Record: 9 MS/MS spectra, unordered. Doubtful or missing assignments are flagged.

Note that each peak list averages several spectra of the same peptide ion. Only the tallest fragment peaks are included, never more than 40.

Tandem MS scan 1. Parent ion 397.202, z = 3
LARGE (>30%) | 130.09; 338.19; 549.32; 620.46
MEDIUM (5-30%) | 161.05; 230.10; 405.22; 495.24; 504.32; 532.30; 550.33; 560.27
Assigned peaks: y2 (338.19), y4 (549.32), y4-NH3 (532.30)
Assignment: VHAWFNPYR
Match confidence: high, 90%

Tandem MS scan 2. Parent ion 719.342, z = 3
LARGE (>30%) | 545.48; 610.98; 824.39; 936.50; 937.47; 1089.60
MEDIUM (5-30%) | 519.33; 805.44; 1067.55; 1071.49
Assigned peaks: y8 (936.50), y9 (1067.55), b11 (1089.60), b11²⁺ (545.48), b12²⁺ (610.98), y7-H2O (805.44), b5-NH3 (519.33), b11-H2O (1071.49), y8 iso1 (937.47)
Assignment: VHLADGLGPDNMLSEEAMTR
Match confidence: low, 60%

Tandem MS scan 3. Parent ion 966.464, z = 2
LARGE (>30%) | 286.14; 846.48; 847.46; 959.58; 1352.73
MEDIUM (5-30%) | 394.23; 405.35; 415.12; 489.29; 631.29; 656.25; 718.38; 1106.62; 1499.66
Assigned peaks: y6 (631.29), y7 (718.38), y9 (846.48), y10 (959.58), y11 (1106.62), y13 (1352.73), y14 (1499.66), b3 (286.14), b4-H2O (415.12), a4 (405.35), y9 iso1 (847.46)
Assignment: VADFFMDFLGASEGLNAK
Match confidence: high, 90%

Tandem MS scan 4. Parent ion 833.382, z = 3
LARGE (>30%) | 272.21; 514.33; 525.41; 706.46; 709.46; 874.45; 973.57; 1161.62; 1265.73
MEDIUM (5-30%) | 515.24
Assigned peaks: y6 (706.46), y8 (874.45), y10 (1161.62)
Assignment: VSAYEAADDGLNMTWAPMVDVSR
Match confidence: low, 60%

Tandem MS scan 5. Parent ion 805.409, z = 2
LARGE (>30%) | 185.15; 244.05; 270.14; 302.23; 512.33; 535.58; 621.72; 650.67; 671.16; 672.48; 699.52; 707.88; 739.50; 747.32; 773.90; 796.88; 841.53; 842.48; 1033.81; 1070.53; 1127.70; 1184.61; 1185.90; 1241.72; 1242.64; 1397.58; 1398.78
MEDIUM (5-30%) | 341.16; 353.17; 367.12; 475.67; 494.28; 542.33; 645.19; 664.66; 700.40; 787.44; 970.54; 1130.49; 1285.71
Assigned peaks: y4 (542.33), y7 (841.53), y10 (1070.53), y11 (1127.70), y12 (1184.61), y13 (1241.72), y13²⁺ (621.72), y15 (1397.58), y15²⁺ (699.52), b3 (270.14), a2 (185.15), a4 (341.16), a7 (512.33), y14²⁺ or y5 (671.16), precursor-H2O²⁺ (796.88), y7 iso1 (842.48), y13 iso1 (1242.64)
Assignment: VIGVGGGGGN[Deamidated]AVEHMVR
Match confidence: very high, 99%

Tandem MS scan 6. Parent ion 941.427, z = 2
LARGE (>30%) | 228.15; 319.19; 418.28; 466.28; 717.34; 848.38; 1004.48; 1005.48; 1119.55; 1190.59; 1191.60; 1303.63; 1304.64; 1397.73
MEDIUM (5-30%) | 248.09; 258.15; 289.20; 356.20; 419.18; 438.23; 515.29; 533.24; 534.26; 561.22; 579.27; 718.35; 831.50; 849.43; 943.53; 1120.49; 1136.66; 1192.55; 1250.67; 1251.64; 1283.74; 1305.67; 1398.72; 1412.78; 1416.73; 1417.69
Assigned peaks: y2 (289.20), y3 (418.28), y4 (533.24), y6 (717.34), y7 (848.38), y9 (1004.48), y10 (1119.55), y11 (1190.59), y12 (1303.63), y13 (1416.73), b2 (248.09), b3 (319.19), b4 (466.28), b5 (579.27), y4-H2O (515.29), b5-H2O (561.22), a4 (438.23), y3 iso1 (419.18), y6 iso1 (718.35), y7 iso1 (849.43), y9 iso1 (1005.48), y10 iso1 (1120.49), y11 iso1 (1191.60), y12 iso1 (1304.64), y13 iso1 (1417.69)
Assignment: SC[Carbamidomethyl]AFLIADGVMPSN[Deamidated]ENR
Match confidence: high, 95%

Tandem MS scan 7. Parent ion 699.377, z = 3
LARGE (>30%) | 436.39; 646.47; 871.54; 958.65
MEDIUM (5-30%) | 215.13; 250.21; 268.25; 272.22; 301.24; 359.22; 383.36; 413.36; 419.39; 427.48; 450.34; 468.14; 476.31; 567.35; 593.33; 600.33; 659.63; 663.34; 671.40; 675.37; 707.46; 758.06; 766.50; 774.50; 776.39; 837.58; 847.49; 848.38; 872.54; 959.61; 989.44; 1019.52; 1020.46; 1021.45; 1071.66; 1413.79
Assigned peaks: y4 (476.31), y6 (646.47), y7 (774.50), y8 (871.54), y8²⁺ (436.39), y9 (958.65), y10 (1071.66), y13²⁺ (671.40), y3-H2O (359.22), y17-H2O²⁺ (847.49), b3-H2O (268.25), y8 iso1 (872.54), y9 iso1 (959.61)
Assignment: STPVADIAAQALSPQGIVAMR
Match confidence: high, 90%

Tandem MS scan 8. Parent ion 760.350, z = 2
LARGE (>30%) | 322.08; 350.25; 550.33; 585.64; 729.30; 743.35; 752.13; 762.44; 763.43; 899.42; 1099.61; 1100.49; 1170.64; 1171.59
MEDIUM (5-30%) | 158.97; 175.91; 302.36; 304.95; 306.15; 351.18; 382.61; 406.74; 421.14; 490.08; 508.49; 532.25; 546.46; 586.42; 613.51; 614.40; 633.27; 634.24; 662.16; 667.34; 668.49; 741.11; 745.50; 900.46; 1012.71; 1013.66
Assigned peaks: y4 (532.25), y5 (633.27), y6 (762.44), y7 (899.42), y8 (1012.71), y9 (1099.61), y9²⁺ (550.33), y10 (1170.64), y11²⁺ (667.34), b2 (350.25), b3 (421.14), b4 (508.49), y6 iso1 (763.43), y7 iso1 (900.46), y9 iso1 (1100.49)
Assignment: WYASIHETQNDR
Match confidence: very high, 99%

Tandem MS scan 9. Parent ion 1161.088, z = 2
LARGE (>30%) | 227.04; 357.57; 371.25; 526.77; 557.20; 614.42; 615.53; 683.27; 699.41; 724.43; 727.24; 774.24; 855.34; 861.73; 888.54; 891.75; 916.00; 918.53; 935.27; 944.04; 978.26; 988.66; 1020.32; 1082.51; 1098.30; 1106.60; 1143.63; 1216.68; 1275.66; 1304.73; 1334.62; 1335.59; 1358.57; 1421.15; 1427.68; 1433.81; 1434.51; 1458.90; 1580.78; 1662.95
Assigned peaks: y5 (614.42), y9 (988.66), y12 (1334.62), y13 (1433.81), y14 (1580.78), b8 (888.54), b7-NH3 (724.43), y5 iso1 (615.53)
Assignment: TLNAEIVFVMSQGTDTPEQLK
Match confidence: high, 90%

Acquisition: The sample was sourced from Escherichia coli. MS2 fragmentation method: HCD. Fragment tolerance: 0.5 m/z.